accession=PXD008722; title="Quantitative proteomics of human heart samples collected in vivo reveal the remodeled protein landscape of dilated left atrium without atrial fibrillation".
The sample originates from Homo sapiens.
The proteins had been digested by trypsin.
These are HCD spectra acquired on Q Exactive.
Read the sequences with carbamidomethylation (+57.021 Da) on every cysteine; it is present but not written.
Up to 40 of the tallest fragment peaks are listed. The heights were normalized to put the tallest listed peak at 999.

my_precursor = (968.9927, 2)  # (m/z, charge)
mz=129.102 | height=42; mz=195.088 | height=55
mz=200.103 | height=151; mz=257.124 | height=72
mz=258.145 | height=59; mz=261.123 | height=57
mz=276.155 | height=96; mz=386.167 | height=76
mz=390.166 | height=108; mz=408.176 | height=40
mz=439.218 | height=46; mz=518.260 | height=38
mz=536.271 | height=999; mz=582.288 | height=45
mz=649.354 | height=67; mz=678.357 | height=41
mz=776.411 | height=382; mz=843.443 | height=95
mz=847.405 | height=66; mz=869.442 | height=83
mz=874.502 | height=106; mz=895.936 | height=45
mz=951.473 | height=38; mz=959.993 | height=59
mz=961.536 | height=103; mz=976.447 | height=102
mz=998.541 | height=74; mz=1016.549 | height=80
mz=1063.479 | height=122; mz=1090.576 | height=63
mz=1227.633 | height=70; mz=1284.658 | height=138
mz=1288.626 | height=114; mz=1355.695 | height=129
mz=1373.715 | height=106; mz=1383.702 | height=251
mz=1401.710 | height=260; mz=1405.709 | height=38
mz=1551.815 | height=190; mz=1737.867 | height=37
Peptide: AQGEPVAGHESPKIPYEK (confidence 0.99)
Calculated monoisotopic mass: 1935.9690 Da | Error: +0.9 ppm | Intensity explained: 92% | Bonds covered: 14 of 17 | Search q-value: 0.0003 | From protein: Protein transport protein Sec31A (SEC31A, O94979) | Residues: 789-806 | Neutral mass: 1935.971 Da | Stretches of unproven order: A1-Q2, P5-V6, P12-K13
Fragment annotation:
mz=129.102 | height=42 | label=y1-H2O; mz=195.088 | height=55 | label=internal GH
mz=200.103 | height=151 | label=b2; mz=257.124 | height=72 | label=b3
mz=258.145 | height=59 | label=y2-H2O; mz=261.123 | height=57 | label=internal PY
mz=276.155 | height=96 | label=y2; mz=386.167 | height=76 | label=b4
mz=390.166 | height=108 | label=internal PYE; mz=408.176 | height=40 | label=unknown
mz=439.218 | height=46 | label=y3; mz=518.260 | height=38 | label=y4-H2O
mz=536.271 | height=999 | label=y4; mz=582.288 | height=45 | label=b6
mz=649.354 | height=67 | label=y5; mz=678.357 | height=41 | label=y12++
mz=776.411 | height=382 | label=y14++; mz=843.443 | height=95 | label=unknown
mz=847.405 | height=66 | label=b9; mz=869.442 | height=83 | label=y16++
mz=874.502 | height=106 | label=y7; mz=895.936 | height=45 | label=b17++
mz=951.473 | height=38 | label=unknown; mz=959.993 | height=59 | label=p-H2O++
mz=961.536 | height=103 | label=y8; mz=976.447 | height=102 | label=b10
mz=998.541 | height=74 | label=unknown; mz=1016.549 | height=80 | label=unknown
mz=1063.479 | height=122 | label=b11; mz=1090.576 | height=63 | label=y9
mz=1227.633 | height=70 | label=y10; mz=1284.658 | height=138 | label=y11
mz=1288.626 | height=114 | label=b13; mz=1355.695 | height=129 | label=y12
mz=1373.715 | height=106 | label=a14; mz=1383.702 | height=251 | label=b14-H2O
mz=1401.710 | height=260 | label=b14; mz=1405.709 | height=38 | label=unknown
mz=1551.815 | height=190 | label=y14; mz=1737.867 | height=37 | label=y16